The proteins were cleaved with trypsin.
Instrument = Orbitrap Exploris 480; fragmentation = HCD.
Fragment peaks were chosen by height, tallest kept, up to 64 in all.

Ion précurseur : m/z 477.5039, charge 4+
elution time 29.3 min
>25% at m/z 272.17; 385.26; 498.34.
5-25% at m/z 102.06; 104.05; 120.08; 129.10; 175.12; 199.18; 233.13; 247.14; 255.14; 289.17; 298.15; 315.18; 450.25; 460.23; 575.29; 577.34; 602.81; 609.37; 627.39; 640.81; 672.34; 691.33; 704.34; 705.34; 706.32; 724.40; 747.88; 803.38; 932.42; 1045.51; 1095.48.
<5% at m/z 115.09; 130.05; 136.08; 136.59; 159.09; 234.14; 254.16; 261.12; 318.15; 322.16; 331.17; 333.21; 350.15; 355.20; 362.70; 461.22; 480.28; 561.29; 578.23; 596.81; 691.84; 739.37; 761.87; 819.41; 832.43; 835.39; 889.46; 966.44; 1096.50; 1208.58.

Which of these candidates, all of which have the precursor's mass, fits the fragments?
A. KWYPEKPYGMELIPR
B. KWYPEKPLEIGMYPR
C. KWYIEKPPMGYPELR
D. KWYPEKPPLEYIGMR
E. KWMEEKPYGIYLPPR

Select A (KWYPEKPYGMELIPR).

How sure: 99%
Peak assignments: y1 +R = 175.12, y2 +P = 272.17, y2++ = 136.59, y3 +I = 385.26, y4 +L = 498.34, y5 +E = 627.39, b2 +KW = 315.18, b4 +YP = 575.29, b5 +E = 704.34, b6 +K = 832.43, b10++ = 640.81, b11++ +E = 705.34, b12++ +L = 761.87, y2-H2O = 254.16, y2-NH3 = 255.14, y5-H2O = 609.37, b2-NH3 = 298.15, b3-H2O = 460.23, b3-NH3 = 461.22, a3 = 450.25, int. YP-CO = 233.13, int. YP = 261.12, int. PYG = 318.15, int. WY-CO = 322.16, int. WY = 350.15, int. PEK = 355.20, int. PYGME = 578.23, int. PEKPYG = 672.34, imm. E = 102.06, imm. M = 104.05, imm. Y = 136.08, imm. W = 159.09
Probable second peptide in the scan: ETFPFVSK [z=2] - y2 = 234.14, y3 = 333.21, y4 = 480.28, y5 = 577.34, y6 = 724.40